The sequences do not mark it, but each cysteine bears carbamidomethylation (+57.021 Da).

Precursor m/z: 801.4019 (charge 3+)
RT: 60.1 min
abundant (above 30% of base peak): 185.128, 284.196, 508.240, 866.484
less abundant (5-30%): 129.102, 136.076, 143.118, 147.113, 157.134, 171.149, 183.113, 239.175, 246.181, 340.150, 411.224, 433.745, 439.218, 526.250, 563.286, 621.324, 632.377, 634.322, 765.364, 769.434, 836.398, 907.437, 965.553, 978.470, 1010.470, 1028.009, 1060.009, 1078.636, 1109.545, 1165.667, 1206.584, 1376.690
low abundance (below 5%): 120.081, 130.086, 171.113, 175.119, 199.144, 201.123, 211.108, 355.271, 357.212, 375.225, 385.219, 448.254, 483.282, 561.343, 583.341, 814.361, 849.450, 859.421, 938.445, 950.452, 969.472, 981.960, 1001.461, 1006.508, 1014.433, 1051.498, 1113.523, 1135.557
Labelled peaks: [(147.113, "y1 +K"), (246.181, "y2 +V"), (375.225, "y3 +E"), (563.286, "y5 +GM"), (634.322, "y6 +A"), (765.364, "y7 +M"), (836.398, "y8 +A"), (907.437, "y9 +A"), (1006.508, "y10 +V"), (1135.557, "y11 +E"), (1206.584, "y12 +A"), (1376.690, "y14 +GI"), (938.445, "y19 2+"), (981.960, "y20 2+ +S"), (1010.470, "y21 2+ +G"), (1060.009, "y22 2+ +V"), (1109.545, "y23 2+ +V"), (185.128, "b2 +IA"), (284.196, "b3 +V"), (129.102, "y1-H2O"), (130.086, "y1-NH3"), (357.212, "y3-H2O"), (978.470, "y21-CH4SO 2+"), (1001.461, "y21-H2O 2+"), (1028.009, "y22-CH4SO 2+"), (1051.498, "y22-NH3 2+"), (157.134, "a2")]
Ranking:
- IAVVGSGTM[Oxidation]GHGIAEVAAMAGMEVK: 99%
Modified residues: oxidation on M9
Molecular formula: C101H172N28O33S3
Calculated mass: 2401.1804 Da
Error: +1.5 ppm
Cleavages seen: 17 of 24
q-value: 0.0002
Measured neutral mass: 2401.184 Da
Order not shown by the fragments: I1-A2, G7-H11, G12-I13, G21-M22

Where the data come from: Experimental condition: organism: Metallosphaera javensis and Candidatus Micrarchaeota ARM-1; material: whole cells; treatment: co-culture with symbiont ARM-1. Proteolysis: trypsin. Which instrument and fragmentation? Orbitrap Exploris 480 and HCD.